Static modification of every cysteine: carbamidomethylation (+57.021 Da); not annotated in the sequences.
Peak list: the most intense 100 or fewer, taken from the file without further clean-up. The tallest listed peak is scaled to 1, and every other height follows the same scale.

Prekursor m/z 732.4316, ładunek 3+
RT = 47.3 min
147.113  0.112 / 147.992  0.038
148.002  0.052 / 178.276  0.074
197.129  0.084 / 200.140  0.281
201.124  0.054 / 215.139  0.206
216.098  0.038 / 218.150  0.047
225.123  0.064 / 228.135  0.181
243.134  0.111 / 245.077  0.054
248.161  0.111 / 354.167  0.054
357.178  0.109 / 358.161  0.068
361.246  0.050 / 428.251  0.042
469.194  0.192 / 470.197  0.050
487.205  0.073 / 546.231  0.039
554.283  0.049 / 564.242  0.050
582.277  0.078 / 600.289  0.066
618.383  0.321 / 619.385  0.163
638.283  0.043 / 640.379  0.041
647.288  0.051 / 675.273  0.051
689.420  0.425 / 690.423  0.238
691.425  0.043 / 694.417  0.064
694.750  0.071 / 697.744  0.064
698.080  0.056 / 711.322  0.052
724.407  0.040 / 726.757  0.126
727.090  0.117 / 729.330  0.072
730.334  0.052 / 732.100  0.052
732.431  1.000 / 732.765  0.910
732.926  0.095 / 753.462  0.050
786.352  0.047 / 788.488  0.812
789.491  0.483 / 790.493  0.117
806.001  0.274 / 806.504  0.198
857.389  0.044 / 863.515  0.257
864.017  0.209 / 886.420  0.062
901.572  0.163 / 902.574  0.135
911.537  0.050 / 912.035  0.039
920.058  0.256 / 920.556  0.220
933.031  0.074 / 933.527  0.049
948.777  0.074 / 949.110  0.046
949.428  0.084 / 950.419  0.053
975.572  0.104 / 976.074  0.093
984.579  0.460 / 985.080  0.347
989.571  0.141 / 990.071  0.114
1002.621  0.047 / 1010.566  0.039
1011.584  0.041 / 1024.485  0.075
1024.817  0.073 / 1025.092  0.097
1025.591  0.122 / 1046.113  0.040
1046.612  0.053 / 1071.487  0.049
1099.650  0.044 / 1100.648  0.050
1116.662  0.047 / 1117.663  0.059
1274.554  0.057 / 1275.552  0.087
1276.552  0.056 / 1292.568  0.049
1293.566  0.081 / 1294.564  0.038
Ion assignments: prec+++ = 732.431 | prec+++ M+1 = 732.765 | y17++ = 984.579 | y17++ M+1 = 985.080 | a2 = 200.140 | y14++ = 806.001 | y15++ = 863.515 | y16++ = 920.058 | y16++ M+1 = 920.556 | y15++ M+1 = 864.017 | y14++ M+1 = 806.504 | b2 = 228.135 | b17++ = 989.571 | prec-NH3+++ = 726.757 | b18++ M+1 = 1025.591 | prec-NH3+++ M+1 = 727.090 | b17++ M+1 = 990.071 | y1 = 147.113 | b3 = 357.178 | y17-H2O++ = 975.572 | b18++ = 1025.092 | y17-H2O++ M+1 = 976.074 | b16++ = 933.031 | y18+++ M+1 = 694.750 | internal ELN(deam) = 358.161 | y18+++ = 694.417 | y2-NH3 = 201.124 | y16-NH3++ = 911.537 | b16++ M+1 = 933.527 | y2 = 218.150 | y16-NH3++ M+1 = 912.035
Matches:
  NLELN(deam)GLILRERDLTILAK (prob. 99%)
Modifications: deamidation on N5 | Chemical formula: C97H171N27O30 | Calculated monoisotopic mass: 2194.2685 Da | Cleavages seen: 8 of 18 | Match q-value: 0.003 | Organism: Homo sapiens | Observed mass: 2194.273 Da

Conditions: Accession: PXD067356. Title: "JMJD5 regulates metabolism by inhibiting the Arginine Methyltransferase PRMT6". The study covers Homo sapiens and Mus musculus. The sample: genotype: JMJD5 catalytically dead mutant. Protein cleavage by trypsin. Fragmentation by HCD; spectra measured on Orbitrap Fusion Lumos.